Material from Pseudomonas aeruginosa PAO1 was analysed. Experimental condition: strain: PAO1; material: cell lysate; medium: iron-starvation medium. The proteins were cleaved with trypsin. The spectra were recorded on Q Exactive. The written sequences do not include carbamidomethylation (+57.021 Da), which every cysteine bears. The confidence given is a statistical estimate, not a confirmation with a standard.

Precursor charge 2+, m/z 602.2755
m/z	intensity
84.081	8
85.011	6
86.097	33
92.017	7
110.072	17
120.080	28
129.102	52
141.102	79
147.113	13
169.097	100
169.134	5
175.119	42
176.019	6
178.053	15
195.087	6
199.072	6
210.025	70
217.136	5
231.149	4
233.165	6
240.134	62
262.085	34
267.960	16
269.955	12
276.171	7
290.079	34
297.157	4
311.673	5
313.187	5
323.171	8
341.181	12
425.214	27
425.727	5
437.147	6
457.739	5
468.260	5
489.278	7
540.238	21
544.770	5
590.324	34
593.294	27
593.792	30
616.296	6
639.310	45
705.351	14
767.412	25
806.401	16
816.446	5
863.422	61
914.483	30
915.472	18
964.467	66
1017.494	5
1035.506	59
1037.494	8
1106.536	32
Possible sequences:
* CEFKVDSYR, 0.99
Modifications: only the fixed ones
Bonds covered: 6 of 8
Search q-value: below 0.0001
Organism: Pseudomonas aeruginosa
Neutral mass: 1202.536 Da
Order taken from the database: C1-E2, S7-Y8
Fragment assignments:
| m/z | ion |
|---|---|
| 84.081 | imm K-NH3 |
| 120.080 | imm F |
| 175.119 | y1 |
| 262.085 | a2 |
| 290.079 | b2 |
| 425.214 | y3 |
| 437.147 | b3 |
| 457.739 | y7++ |
| 540.238 | y4 |
| 639.310 | y5 |
| 767.412 | y6 |
| 914.483 | y7 |